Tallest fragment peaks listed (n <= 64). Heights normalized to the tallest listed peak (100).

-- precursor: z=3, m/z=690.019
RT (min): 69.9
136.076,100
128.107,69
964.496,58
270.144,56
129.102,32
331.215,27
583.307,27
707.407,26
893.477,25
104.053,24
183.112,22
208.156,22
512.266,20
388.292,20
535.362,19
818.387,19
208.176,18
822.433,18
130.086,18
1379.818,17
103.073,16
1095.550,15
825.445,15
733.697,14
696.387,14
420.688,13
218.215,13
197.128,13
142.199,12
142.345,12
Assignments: 388.292 = y3 +KIK; 535.362 = y4 +F; 707.407 = y6 +GD; 822.433 = y7 +D; 893.477 = y8 +A; 964.496 = y9 +A; 1095.550 = y10 +M; 270.144 = b2 +[Acetyl]-LN; 512.266 = b4 +LE; 583.307 = b5 +A; 696.387 = b6 +I; 129.102 = y1-H2O; 130.086 = y1-NH3; 128.107 = a1; 104.053 = immonium M; 136.076 = immonium Y
Proposed peptides:
- [Acetyl]-LNLEAINYMAADGDFKIK, 0.90
Modified residues: acetylation on the N-terminus
Share of listed intensity explained: 70%
Organism: Homo sapiens
Order not shown by the fragments: L1-N2, L3-E4, N7-Y8, G13-D14, K16-K18

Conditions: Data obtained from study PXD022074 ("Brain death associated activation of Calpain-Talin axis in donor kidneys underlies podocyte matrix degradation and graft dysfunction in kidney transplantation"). Taxon: Homo sapiens. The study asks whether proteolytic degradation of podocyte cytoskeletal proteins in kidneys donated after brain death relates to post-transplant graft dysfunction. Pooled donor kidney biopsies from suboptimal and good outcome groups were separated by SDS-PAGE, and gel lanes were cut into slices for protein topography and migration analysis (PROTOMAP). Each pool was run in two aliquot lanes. Recorded for this sample: run type: fraction series; material: kidney cortex biopsy, pooled; fraction: gel slice 23. enzyme=trypsin. Analysis was carried out on Q Exactive HF.